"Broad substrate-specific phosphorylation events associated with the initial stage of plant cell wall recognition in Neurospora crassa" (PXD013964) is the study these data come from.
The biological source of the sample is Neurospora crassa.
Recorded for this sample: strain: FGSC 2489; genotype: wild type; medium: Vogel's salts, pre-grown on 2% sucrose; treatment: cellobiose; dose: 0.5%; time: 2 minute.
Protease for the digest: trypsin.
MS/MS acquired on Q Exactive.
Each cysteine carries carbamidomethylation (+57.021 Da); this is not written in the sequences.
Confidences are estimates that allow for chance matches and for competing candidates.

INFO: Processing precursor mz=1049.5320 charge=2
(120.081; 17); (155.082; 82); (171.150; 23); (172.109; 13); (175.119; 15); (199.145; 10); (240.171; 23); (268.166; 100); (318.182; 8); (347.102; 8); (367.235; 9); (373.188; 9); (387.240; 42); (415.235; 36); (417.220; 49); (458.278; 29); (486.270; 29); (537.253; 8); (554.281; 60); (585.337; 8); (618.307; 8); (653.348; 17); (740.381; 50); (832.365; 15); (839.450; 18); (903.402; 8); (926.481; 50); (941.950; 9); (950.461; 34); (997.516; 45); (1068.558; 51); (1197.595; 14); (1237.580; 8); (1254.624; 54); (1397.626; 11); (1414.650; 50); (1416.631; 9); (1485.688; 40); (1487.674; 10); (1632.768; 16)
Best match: VVPGLFACGEAASVSVHGANR
Posterior probability: 0.99
Monoisotopic mass: 2097.0426 Da
Precursor mass error: +3.3 ppm
Explained intensity: 83%
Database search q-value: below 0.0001
Precursor neutral mass: 2097.049 Da
Identified fragments: y1 at 175.12, y4 at 417.22, y5 at 554.28, y6 at 653.35, y7 at 740.38, y8 at 839.45, y9 at 926.48, y10 at 997.52, y11 at 1068.56, y12 at 1197.60, y13 at 1254.62, y14 at 1414.65, y15 at 1485.69, y16 at 1632.77, y19(2+) at 950.46, b2 at 199.15, y5-NH3 at 537.25, y14-NH3 at 1397.63, y19-NH3(2+) at 941.95, a2 at 171.15, internal PG at 155.08, internal PGL at 268.17, internal GLF at 318.18, internal CGE at 347.10, internal VPGL at 367.24, internal PGLF at 415.24, internal PGLFA at 486.27, immonium F at 120.08